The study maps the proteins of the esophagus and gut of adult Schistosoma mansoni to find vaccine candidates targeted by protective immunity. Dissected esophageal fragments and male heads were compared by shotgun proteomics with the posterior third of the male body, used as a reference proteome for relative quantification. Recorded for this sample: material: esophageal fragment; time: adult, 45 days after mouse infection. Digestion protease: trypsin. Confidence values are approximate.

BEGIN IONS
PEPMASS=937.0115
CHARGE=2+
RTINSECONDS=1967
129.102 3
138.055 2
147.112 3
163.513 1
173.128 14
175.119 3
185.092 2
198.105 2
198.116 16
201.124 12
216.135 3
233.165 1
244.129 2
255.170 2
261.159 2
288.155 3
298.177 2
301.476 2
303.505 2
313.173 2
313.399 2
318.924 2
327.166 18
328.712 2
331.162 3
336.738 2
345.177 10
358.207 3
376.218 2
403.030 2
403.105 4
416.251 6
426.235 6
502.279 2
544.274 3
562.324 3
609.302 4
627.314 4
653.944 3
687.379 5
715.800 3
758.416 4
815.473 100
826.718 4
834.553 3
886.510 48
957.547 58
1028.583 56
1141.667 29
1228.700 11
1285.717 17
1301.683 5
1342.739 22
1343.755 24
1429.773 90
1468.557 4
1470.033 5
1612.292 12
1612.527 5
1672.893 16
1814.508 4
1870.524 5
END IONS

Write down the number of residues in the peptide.
Length: 21 residues.

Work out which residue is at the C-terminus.
Lysine (K).

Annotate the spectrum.
y1 +K: 147.112
y8: 815.473
y9 +A: 886.510
y10 +A: 957.547
y11 +A: 1028.583
y12 +L: 1141.667
y13 +S: 1228.700
y14 +G: 1285.717
y15 +G: 1342.739
y16 +S: 1429.773
y19 +SGV: 1672.893
b2 +TV: 201.124
b3 +S: 288.155
b4 +G: 345.177
y1-H2O: 129.102
b4-H2O: 327.166
b5-H2O: 426.235
b8-H2O: 627.314
a2: 173.128
int(PS): 185.092
int(VSG): 244.129
int(SGVS): 331.162

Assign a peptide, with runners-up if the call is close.
TVSGVSGGSLAAAPSTAGVRK (almost certain, 99%)

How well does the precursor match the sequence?
Error +1.0 ppm vs. calculated m/z 937.0105.

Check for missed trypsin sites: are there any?
Number missed: 1, directly after R20.